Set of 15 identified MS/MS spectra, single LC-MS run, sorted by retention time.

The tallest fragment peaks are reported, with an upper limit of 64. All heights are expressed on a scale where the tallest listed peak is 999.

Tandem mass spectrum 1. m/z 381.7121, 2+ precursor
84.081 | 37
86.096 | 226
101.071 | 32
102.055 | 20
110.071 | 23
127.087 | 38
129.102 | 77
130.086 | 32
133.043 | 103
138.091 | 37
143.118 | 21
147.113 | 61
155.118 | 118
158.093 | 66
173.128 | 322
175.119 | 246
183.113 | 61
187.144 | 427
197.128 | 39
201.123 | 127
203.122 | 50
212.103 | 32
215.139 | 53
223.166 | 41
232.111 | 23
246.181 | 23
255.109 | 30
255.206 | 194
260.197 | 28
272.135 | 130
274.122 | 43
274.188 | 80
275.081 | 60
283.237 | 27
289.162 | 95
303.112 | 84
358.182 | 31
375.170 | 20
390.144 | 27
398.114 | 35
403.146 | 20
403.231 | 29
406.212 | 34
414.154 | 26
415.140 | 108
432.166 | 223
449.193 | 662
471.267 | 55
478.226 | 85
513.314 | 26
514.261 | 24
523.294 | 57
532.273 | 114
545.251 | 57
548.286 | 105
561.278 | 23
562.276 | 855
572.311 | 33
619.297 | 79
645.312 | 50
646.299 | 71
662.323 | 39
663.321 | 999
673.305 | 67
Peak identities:
147.11 → y1
246.18 → y2
406.21 → y3
548.29 → y5
215.14 → b2
129.10 → y1-18
130.09 → y1-17
197.13 → b2-18
187.14 → a2
84.08 → imm. K-17
86.10 → imm. L/I
133.04 → imm. C(cam)
Suggested sequence: TIAAC[Carbamidomethyl]VK
Estimated confidence: probable
Lower-ranked matches: none found

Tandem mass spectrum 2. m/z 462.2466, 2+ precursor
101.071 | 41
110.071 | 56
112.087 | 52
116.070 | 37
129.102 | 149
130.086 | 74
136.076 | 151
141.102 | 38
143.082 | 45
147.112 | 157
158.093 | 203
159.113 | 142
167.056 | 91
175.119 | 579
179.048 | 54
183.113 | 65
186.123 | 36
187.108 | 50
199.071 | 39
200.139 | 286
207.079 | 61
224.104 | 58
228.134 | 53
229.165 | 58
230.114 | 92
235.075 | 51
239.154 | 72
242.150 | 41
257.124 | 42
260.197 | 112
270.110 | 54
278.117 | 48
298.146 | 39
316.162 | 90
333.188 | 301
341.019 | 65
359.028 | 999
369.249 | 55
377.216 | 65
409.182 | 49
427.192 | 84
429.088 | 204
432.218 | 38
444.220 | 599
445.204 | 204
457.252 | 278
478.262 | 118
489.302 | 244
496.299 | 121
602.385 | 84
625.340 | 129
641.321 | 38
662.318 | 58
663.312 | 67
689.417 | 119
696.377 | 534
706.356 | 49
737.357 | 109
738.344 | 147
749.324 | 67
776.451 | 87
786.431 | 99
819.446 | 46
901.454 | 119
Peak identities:
147.11 → y1
260.20 → y2
489.30 → y4
602.39 → y5
689.42 → y6
776.45 → y7
235.08 → b2
129.10 → y1-18
130.09 → y1-17
207.08 → a2
101.07 → imm. Q
Suggested sequence: M[Oxidation]SSLTQLK
Estimated confidence: probable
Lower-ranked matches: none found

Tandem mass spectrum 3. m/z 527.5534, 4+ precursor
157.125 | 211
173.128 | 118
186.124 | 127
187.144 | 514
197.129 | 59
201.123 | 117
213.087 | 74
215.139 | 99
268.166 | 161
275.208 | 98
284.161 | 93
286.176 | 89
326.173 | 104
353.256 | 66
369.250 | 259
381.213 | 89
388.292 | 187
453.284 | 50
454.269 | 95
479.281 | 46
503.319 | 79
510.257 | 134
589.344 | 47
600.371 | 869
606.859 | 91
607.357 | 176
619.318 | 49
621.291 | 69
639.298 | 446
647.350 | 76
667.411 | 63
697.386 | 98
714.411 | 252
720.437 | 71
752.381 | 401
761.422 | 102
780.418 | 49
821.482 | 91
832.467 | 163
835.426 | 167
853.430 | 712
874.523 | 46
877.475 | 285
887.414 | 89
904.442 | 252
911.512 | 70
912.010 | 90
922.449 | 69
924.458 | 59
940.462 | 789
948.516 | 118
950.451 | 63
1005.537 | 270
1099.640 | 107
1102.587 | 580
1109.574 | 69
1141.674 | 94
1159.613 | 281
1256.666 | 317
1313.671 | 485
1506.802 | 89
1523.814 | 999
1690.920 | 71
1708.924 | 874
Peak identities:
275.21 → y2
388.29 → y3
503.32 → y4
600.37 → y5
714.41 → y6
877.48 → y7
948.52 → y8
1005.54 → y9
1102.59 → y10
1159.61 → y11
1256.67 → y12
1313.67 → y13
1523.81 → y15
1708.92 → y17
911.51 → y18^2
286.18 → b3
697.39 → b15^2
1506.80 → y15-17
1690.92 → y17-18
268.17 → b3-18
1141.67 → b13-18
606.86 → b14-18^2
607.36 → b14-17^2
186.12 → int GK
187.14 → int TI-28
197.13 → int TI-18
213.09 → int PD
215.14 → int TI
326.17 → int PDL
912.01 → y18^2 13C
Suggested sequence: LATIGKPLGPGPGAYNPDLKK
Estimated confidence: secure
Lower-ranked matches: none found

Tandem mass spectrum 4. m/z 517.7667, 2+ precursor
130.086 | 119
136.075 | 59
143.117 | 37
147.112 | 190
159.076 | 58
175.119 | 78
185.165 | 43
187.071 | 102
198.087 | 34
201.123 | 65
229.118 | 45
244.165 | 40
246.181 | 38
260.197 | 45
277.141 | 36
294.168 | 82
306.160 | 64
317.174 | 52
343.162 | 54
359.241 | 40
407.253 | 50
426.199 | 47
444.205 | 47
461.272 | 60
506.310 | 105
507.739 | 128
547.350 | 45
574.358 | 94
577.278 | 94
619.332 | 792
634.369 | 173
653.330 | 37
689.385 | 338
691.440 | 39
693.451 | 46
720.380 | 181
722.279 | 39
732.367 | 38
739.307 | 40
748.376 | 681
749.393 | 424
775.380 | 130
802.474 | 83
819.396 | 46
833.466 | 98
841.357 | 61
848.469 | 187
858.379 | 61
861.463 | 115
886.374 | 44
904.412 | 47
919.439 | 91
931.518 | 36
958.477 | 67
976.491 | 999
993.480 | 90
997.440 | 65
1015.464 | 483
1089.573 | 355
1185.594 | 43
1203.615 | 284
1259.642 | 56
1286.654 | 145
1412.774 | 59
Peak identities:
175.12 → y1
359.24 → y3
506.31 → y4
634.37 → y5
749.39 → y6
848.47 → y7
187.07 → b2
732.37 → y6-17
159.08 → a2
Suggested sequence: GEVDQFALR
Estimated confidence: probable
Lower-ranked matches: none found
Apparently also in the isolation window: HRLPDEIDLNTVK (3+), giving y1 147.11, y2 246.18, b2 294.17, b3 407.25, y4 461.27, y5 574.36, b5 619.33, y6 689.39, b6 748.38, y7 802.47, b7 861.46, y8 931.52, b8 976.49, b9 1089.57, b10 1203.62, y12 1412.77

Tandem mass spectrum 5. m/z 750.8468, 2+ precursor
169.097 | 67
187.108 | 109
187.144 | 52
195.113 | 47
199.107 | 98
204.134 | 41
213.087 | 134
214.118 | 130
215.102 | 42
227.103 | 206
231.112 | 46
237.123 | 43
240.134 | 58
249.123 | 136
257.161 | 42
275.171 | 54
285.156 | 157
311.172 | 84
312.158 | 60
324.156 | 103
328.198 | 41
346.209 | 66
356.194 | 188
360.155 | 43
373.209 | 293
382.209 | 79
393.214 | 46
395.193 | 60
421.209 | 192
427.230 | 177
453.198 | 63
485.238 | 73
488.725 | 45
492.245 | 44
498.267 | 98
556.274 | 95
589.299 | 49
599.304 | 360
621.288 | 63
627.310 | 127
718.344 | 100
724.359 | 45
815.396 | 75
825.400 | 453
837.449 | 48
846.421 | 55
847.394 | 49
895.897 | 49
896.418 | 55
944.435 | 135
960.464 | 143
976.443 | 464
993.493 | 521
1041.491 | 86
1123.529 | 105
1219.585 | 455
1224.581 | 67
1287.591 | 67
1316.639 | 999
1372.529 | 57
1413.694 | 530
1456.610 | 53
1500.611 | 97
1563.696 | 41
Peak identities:
204.13 → y2
275.17 → y3
346.21 → y4
846.42 → y8
960.46 → y9
1123.53 → y10
1224.58 → y11
187.11 → y2-17
257.16 → y3-18
328.20 → y4-18
360.16 → b3-18
249.12 → a2
Suggested sequence: EFTYNEEELAAGK
Estimated confidence: probable
Lower-ranked matches: none found

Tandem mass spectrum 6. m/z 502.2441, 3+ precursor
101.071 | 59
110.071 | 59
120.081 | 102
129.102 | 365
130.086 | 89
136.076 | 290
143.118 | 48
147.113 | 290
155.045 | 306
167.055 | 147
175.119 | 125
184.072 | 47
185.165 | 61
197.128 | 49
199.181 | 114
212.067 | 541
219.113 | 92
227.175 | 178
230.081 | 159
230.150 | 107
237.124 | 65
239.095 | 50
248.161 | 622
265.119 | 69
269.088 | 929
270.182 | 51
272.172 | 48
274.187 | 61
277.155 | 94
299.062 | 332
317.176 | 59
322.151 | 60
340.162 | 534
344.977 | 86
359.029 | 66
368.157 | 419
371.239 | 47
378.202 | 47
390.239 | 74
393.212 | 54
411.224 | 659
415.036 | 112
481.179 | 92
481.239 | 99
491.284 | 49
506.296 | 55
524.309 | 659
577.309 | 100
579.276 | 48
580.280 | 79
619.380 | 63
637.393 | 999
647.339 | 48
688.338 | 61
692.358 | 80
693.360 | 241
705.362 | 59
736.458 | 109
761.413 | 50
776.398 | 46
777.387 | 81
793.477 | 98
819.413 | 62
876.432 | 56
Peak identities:
175.12 → y1
272.17 → y2
577.31 → y5
705.36 → y6
688.34 → y6-17
101.07 → imm. Q
120.08 → imm. F
Suggested sequence: WDEQLQQGTFPR
Estimated confidence: probable
Lower-ranked matches: none found

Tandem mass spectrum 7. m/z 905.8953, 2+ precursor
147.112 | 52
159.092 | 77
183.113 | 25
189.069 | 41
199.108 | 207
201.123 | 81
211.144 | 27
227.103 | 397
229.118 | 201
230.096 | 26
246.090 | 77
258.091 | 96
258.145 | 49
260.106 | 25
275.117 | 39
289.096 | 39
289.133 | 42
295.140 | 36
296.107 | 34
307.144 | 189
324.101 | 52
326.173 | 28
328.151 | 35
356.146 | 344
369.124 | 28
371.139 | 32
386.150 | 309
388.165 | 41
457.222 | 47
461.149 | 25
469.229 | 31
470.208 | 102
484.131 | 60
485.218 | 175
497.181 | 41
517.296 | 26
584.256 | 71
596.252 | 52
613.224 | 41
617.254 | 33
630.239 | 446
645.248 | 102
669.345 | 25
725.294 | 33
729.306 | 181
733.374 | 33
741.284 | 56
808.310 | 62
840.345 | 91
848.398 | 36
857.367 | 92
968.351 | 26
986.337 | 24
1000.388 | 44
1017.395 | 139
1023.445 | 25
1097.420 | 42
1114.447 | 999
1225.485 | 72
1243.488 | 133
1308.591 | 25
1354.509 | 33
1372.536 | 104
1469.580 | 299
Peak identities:
147.11 → y1
307.14 → y2
470.21 → y3
630.24 → y4
729.31 → y5
857.37 → y6
1017.40 → y7
1114.45 → y8
1243.49 → y9
1372.54 → y10
1469.58 → y11
229.12 → b2
289.13 → y2-18
840.35 → y6-17
1097.42 → y8-17
1225.49 → y9-18
1354.51 → y10-18
201.12 → a2
199.11 → int PE-28
211.14 → int LP
227.10 → int PE
230.10 → int PC[Carbamidomethyl]-28
258.09 → int PC[Carbamidomethyl]
260.11 → int VC[Carbamidomethyl]
289.10 → int C[Carbamidomethyl]Q
296.11 → int C[Carbamidomethyl]Y-28
324.10 → int C[Carbamidomethyl]Y
326.17 → int DLP
356.15 → int PEE
386.15 → int PC[Carbamidomethyl]Q
388.17 → int C[Carbamidomethyl]QV
469.23 → int LPEE
484.13 → int C[Carbamidomethyl]YC[Carbamidomethyl]
485.22 → int PC[Carbamidomethyl]QV
645.25 → int PC[Carbamidomethyl]QVC[Carbamidomethyl]
741.28 → int PEEPC[Carbamidomethyl]Q
808.31 → int PC[Carbamidomethyl]QVC[Carbamidomethyl]Y
Suggested sequence: IDLPEEPC[Carbamidomethyl]QVC[Carbamidomethyl]YC[Carbamidomethyl]K
Estimated confidence: secure
Lower-ranked matches: none found
Apparently also in the isolation window: GMGAWDDEVDSEEIQK (2+), giving b2 189.07, b3 246.09, y4 517.30, y6 733.37, y7 848.40

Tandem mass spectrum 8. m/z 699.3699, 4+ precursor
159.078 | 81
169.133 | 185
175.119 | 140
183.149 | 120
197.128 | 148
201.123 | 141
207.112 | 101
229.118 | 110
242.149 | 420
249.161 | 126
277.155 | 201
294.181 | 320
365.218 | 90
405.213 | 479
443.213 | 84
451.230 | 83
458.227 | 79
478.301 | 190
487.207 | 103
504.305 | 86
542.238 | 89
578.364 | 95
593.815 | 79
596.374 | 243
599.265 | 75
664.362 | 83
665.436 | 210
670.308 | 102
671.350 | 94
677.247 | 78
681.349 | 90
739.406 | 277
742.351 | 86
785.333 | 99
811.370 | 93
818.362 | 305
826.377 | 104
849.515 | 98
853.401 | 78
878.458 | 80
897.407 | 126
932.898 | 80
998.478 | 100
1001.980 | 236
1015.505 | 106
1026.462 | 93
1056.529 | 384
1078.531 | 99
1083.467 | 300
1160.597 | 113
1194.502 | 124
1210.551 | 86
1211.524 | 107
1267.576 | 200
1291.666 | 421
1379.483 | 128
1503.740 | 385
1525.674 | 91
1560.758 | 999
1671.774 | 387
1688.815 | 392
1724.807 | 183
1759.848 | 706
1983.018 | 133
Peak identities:
294.18 → y2
365.22 → y3
478.30 → y4
664.36 → y6
1078.53 → y10
1291.67 → y12
1503.74 → y14
1560.76 → y15
1688.82 → y16
1759.85 → y17
1001.98 → y19^2
242.15 → b4^2
596.37 → b5
849.52 → b8
277.16 → y2-17
1671.77 → y16-17
578.36 → b5-18
169.13 → int PV-28
197.13 → int PV
201.12 → int DL-28
229.12 → int DL
Suggested sequence: KKEPIPVGWAQGPDGRPTTDADLAFK
Estimated confidence: secure
Lower-ranked matches: none found

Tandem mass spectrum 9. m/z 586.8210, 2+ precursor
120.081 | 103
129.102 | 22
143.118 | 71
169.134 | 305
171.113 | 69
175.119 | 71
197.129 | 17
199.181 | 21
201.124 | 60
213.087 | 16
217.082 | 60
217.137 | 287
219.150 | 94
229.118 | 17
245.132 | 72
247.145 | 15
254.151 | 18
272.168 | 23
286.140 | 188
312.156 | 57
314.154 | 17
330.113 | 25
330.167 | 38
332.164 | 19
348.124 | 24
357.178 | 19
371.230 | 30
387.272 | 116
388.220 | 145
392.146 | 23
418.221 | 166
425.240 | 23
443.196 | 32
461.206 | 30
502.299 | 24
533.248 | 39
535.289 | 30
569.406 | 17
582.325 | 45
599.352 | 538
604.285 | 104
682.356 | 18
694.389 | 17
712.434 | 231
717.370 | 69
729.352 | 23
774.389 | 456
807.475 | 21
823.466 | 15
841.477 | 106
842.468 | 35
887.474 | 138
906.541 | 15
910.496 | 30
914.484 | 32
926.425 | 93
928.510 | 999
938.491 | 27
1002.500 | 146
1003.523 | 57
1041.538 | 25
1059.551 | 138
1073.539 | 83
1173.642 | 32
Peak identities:
175.12 → y1
387.27 → y3
502.30 → y4
599.35 → y5
712.43 → y6
841.48 → y7
928.51 → y8
1059.55 → y9
245.13 → b2
332.16 → b3
461.21 → b4
582.33 → y5-17
823.47 → y7-18
910.50 → y8-18
1041.54 → y9-18
314.15 → b3-18
443.20 → b4-18
217.14 → a2
213.09 → int PD
217.08 → int SE
312.16 → int PDV
330.11 → int MSE-18
330.17 → int SEL
348.12 → int MSE
425.24 → int LPDV
Suggested sequence: IMSELPDVIR
Estimated confidence: secure
Lower-ranked matches: none found
Apparently also in the isolation window: VADIGLADWGR (2+), giving b2 171.11, b3 286.14, y3 418.22, y4 533.25, y5 604.29, y6 717.37, y7 774.39, y8 887.47, y9 1002.50, y10 1073.54

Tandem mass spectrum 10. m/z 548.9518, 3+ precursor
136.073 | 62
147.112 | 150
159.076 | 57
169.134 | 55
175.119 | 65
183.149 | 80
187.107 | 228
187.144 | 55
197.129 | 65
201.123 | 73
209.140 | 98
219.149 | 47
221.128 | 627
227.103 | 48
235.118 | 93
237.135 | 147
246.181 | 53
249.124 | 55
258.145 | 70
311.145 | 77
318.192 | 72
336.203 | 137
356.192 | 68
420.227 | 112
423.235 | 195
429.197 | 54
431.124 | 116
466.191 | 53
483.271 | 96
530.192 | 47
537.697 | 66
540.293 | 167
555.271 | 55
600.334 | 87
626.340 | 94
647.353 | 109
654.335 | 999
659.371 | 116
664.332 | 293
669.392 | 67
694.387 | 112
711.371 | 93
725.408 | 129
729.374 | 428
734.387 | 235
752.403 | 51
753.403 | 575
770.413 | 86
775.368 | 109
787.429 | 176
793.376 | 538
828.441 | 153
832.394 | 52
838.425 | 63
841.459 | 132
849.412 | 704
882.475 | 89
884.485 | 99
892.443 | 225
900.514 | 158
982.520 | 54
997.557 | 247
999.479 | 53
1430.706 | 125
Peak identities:
147.11 → y1
246.18 → y2
664.33 → y6
793.38 → y7
892.44 → y8
237.14 → b2
336.20 → b3
483.27 → b4
540.29 → b5
654.34 → b6
753.40 → b7
600.33 → y6-64
729.37 → y7-64
775.37 → y7-18
828.44 → y8-64
318.19 → b3-18
209.14 → a2
626.34 → a6
725.41 → a7
Suggested sequence: HVVFGNVVEGM[Oxidation]DVVK
Estimated confidence: secure
Lower-ranked matches: none found

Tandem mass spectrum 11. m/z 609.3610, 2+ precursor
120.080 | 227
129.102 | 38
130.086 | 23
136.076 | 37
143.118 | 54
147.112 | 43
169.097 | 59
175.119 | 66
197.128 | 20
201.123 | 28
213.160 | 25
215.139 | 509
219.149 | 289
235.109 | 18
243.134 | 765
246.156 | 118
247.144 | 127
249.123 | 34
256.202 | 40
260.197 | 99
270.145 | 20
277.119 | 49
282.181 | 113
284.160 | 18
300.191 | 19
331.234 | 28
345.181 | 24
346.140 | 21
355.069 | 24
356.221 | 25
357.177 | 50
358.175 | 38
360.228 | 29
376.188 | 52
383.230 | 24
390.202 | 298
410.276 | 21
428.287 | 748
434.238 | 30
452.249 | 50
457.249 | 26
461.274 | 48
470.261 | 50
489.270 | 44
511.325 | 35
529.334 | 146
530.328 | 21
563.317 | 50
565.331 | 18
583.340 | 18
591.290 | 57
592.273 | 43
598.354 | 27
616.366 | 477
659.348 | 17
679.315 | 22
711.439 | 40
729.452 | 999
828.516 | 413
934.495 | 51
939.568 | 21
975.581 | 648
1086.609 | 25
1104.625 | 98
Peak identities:
147.11 → y1
260.20 → y2
331.23 → y3
428.29 → y4
529.33 → y5
616.37 → y6
729.45 → y7
828.52 → y8
975.58 → y9
1104.63 → y10
243.13 → b2
390.20 → b3
489.27 → b4
129.10 → y1-18
130.09 → y1-17
410.28 → y4-18
511.33 → y5-18
598.35 → y6-18
711.44 → y7-18
356.22 → y7-18^2
1086.61 → y10-18
215.14 → a2
461.27 → a4
169.10 → int PA
201.12 → int LS
213.16 → int VL
219.15 → int FV-28
247.14 → int FV
249.12 → int EF-28
270.15 → int TPA
277.12 → int EF
282.18 → int PAL
300.19 → int VLS
357.18 → int STPA
358.18 → int EFV-18
360.23 → int FVL
376.19 → int EFV
383.23 → int TPAL
120.08 → imm. F
Suggested sequence: LEFVLSTPALK
Estimated confidence: secure
Lower-ranked matches: none found

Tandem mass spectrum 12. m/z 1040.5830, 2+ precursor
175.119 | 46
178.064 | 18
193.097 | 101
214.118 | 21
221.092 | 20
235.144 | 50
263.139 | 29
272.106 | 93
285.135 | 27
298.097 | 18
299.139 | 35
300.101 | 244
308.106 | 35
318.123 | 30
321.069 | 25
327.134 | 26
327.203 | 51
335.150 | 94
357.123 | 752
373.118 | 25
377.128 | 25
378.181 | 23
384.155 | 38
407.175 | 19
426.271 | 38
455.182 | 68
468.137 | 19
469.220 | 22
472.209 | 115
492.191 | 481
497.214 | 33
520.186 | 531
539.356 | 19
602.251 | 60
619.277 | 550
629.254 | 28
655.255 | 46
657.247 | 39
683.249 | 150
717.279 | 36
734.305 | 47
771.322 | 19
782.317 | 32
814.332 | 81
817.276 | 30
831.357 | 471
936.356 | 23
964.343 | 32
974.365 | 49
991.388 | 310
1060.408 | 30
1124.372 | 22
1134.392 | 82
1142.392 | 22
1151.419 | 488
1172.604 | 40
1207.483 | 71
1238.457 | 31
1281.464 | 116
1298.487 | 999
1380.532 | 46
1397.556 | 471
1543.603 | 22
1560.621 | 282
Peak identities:
378.18 → y3
1172.60 → y11
214.12 → b2
327.20 → b3
426.27 → b4
539.36 → b5
Suggested sequence: NVLVLVVGNPANTNALIC[Carbamidomethyl]AK
Estimated confidence: probable
Lower-ranked matches: none found

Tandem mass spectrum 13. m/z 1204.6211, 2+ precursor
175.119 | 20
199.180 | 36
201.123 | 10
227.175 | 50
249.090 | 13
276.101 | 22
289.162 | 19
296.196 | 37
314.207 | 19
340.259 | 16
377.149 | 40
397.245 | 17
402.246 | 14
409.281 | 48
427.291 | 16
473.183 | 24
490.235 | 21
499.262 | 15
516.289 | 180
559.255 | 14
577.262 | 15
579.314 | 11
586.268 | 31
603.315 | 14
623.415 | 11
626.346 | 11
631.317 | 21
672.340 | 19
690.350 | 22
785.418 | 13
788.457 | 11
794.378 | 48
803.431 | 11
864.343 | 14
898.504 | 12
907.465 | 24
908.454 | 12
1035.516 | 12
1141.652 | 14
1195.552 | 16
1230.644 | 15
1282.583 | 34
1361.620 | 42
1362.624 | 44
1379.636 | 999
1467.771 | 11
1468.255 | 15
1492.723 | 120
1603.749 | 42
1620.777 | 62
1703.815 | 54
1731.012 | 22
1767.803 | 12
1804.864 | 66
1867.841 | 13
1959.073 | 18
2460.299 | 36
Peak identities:
175.12 → y1
289.16 → y2
402.25 → y3
516.29 → y4
631.32 → y5
794.38 → y6
907.47 → y7
1035.52 → y8
1195.55 → y9
1282.58 → y10
1379.64 → y11
1492.72 → y12
1620.78 → y13
1767.80 → y14
227.18 → b2
340.26 → b3
427.29 → b4
788.46 → b7
499.26 → y4-17
1361.62 → y11-18
1603.75 → y13-17
1703.82 → y14-64
1804.86 → y15-64
409.28 → b4-18
623.42 → b6-18
898.50 → b8-18
199.18 → a2
201.12 → int LS
249.09 → int TM[Oxidation]
276.10 → int M[Oxidation]Q
296.20 → int LLS-18
314.21 → int LLS
377.15 → int TM[Oxidation]Q
473.18 → int PSC[Carbamidomethyl]Q
490.24 → int LTM[Oxidation]Q
586.27 → int PSC[Carbamidomethyl]QI
1362.62 → y11-18 13C
Suggested sequence: LLLSLTM[Oxidation]QIPSC[Carbamidomethyl]QIYDNINR
Estimated confidence: secure
Lower-ranked matches: none found

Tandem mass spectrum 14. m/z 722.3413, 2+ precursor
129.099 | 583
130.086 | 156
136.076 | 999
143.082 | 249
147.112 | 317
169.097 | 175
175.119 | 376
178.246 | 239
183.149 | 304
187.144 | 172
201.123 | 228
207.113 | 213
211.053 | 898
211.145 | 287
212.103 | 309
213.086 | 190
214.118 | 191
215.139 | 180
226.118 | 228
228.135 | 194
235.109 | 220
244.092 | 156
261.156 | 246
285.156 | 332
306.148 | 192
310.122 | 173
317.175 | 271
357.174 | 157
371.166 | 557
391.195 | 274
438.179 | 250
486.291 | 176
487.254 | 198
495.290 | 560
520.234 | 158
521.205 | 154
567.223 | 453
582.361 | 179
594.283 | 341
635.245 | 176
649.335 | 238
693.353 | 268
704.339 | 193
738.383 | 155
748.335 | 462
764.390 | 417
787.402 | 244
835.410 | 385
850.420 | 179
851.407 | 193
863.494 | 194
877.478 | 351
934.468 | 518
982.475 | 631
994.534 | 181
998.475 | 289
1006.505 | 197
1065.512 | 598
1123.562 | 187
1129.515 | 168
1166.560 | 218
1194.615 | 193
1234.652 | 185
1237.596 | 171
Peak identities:
175.12 → y1
649.34 → y5
835.41 → y6
982.48 → y7
1129.52 → y8
143.08 → b2
214.12 → b3
1065.51 → y8-64
1166.56 → y9-64
1237.60 → y10-64
Suggested sequence: AAATM[Oxidation]FWTELMR
Estimated confidence: probable
Lower-ranked matches: none found

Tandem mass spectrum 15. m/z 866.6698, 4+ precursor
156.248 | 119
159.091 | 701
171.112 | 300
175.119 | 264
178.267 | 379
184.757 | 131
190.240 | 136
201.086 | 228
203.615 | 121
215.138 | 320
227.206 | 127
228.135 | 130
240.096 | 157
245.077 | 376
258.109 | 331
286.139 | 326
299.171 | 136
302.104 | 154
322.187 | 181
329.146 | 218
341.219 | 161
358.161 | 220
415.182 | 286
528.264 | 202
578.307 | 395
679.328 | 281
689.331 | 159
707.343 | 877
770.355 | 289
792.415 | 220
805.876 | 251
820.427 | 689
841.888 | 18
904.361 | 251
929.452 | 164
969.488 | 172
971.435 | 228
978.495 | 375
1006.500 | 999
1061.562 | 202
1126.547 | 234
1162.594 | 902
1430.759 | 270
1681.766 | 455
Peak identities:
175.12 → y1
322.19 → y2
578.31 → y4
707.34 → y5
820.43 → y6
1006.50 → y7
1162.59 → y9
171.11 → b2
286.14 → b3
415.18 → b4
528.26 → b5
689.33 → y5-18
971.44 → b18-18^2
201.09 → int EA
215.14 → int TL
240.10 → int EQ-18
245.08 → int DE
258.11 → int EQ
329.15 → int GEAA
358.16 → int IDE
159.09 → imm. W
Suggested sequence: GIDEIYVEHM[Oxidation]LDGEAAAEGATLGVWIEQQFR
Estimated confidence: probable
Lower-ranked matches: none found

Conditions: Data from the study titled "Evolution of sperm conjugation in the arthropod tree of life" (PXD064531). The sample: organism: Cuerna striata; material: spermatostyles (pooled from several males); extract: SDS-PAGE gel slice, in-gel tryptic digest; fraction: gel slice 4. Digestion was done with trypsin. Recorded on Orbitrap Fusion Lumos.